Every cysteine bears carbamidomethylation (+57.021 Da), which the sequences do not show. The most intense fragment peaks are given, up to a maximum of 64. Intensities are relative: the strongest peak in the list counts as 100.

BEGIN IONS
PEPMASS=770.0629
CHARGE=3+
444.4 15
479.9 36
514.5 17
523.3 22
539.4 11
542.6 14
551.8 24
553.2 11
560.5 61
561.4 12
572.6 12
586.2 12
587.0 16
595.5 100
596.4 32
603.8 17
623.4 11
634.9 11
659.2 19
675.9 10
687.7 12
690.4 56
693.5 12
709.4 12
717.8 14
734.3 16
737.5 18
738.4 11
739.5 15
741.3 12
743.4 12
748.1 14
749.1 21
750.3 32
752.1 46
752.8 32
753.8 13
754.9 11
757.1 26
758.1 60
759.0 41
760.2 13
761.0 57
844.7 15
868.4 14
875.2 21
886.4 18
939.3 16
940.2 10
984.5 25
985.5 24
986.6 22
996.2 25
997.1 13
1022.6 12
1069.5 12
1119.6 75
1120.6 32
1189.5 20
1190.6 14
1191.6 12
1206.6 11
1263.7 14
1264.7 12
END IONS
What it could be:
* HVGPHIVFASGSPFTDVELGGGK [0.99]
PTMs: none | Chemical formula: C105H158N28O31 | Cleavages seen: 8 of 22 | Protein: Malic enzyme (KP509_22G025900, A0A8T2S3G5) | Position in protein: 473-495 | Organism: Ceratopteris richardii | Precursor neutral mass: 2307.167 Da
Peak identities: b12 2+ at 595.5 | y11 at 1119.6 | y11 2+ or y6 at 560.5 | b9 2+ at 479.9 | y11 isotope at 1120.6 | b19 2+ at 996.2 | b10 2+ at 523.3 | y9 or b17 2+ at 875.2 | b12 at 1189.5 | y7 at 659.2 | y12 2+ at 603.8 | b8 2+ at 444.4 | b12 isotope at 1190.6 | y13 at 1263.7 | y10 at 1022.6 | y13 isotope at 1264.7 | b6-H2O or y13-H2O 2+ at 623.4 | y12 at 1206.6 | y14 2+ at 675.9

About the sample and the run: Taxon: Ceratopteris richardii. Experimental condition: run type: fraction series; material: frond extract; extract: native extract, size exclusion chromatography. Cleavage enzyme: trypsin. Instrument: Orbitrap Fusion. The fragment scans are low resolution (about ±0.5 m/z).